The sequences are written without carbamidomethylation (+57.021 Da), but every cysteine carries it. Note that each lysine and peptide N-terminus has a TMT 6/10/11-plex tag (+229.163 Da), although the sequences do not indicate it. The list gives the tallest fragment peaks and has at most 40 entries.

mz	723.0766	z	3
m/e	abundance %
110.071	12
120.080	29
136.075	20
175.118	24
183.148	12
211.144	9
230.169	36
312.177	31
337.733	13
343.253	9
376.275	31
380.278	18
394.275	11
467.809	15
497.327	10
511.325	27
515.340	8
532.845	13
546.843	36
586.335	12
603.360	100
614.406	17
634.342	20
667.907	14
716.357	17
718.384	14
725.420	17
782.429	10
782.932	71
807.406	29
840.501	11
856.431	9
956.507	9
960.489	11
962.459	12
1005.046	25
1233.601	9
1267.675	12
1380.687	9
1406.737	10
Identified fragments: 175.118: y1+, 603.360: y5+, 718.384: y6+, 962.459: y8+, 1233.601: y11+, 1380.687: y12+, 337.733: b2++, 394.275: b3++, 467.809: b4++, 511.325: b5++, 546.843: b6++, 667.907: b8++, 725.420: b9++, 782.932: b10++, 586.335: y5-NH3+, 183.148: int PL-CO, 211.144: int PL, 120.080: immonium F, 230.169: cleaved tag
Hits:
#1 KSIFSALEDDPLFAR [99%]
Mods: only the fixed ones | Calculated monoisotopic mass: 2166.2090 Da | Precursor mass error: -0.5 ppm | Bonds covered: 10 of 14 | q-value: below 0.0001 | From protein: Acyl-coenzyme A oxidase (ACOX3, A0ABI7Z2U2) | Residues: 49-63 | Neutral mass: 2166.208 Da

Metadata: The biological material was derived from Felis catus. Experimental condition: material: kidney cortex. enzyme=trypsin. Run on Orbitrap Fusion Lumos.